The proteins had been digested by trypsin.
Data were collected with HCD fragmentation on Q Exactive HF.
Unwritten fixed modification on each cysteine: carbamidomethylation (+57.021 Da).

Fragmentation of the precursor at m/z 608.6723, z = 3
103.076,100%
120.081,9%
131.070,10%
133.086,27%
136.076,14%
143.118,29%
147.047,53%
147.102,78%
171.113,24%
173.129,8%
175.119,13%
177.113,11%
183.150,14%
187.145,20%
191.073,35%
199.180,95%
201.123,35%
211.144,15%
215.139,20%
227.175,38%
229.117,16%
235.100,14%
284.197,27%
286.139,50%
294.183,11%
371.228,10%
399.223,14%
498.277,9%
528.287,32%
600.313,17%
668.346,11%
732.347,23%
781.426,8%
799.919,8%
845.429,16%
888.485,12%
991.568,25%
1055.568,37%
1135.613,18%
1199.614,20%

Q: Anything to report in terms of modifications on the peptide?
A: Modified: yes (oxidation on M13).

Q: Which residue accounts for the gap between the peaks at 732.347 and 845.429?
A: The gap amounts to 113.082; the matching residue is leucine or isoleucine (L/I) at residue mass 113.084.

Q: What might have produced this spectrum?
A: ILGIDIGSPLLSM(ox)HSVR - 99%

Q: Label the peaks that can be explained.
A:
a2: 199.180
GID internal: 286.139
b2: 227.175
y9: 1055.568
y9^2: 528.287
b3: 284.197
y9-64: 991.568
y6: 732.347
y11: 1199.614
y11-64: 1135.613
y11^2: 600.313
y7: 845.429
LGID internal: 399.223
y1: 175.119
y6-64: 668.346
y4: 498.277
y7-64: 781.426

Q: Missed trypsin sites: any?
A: No.

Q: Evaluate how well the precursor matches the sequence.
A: Taking 608.6731 as the calculated m/z, the error equals -1.3 ppm.

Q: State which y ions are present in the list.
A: y1, y4, y6, y7, y9 and y11.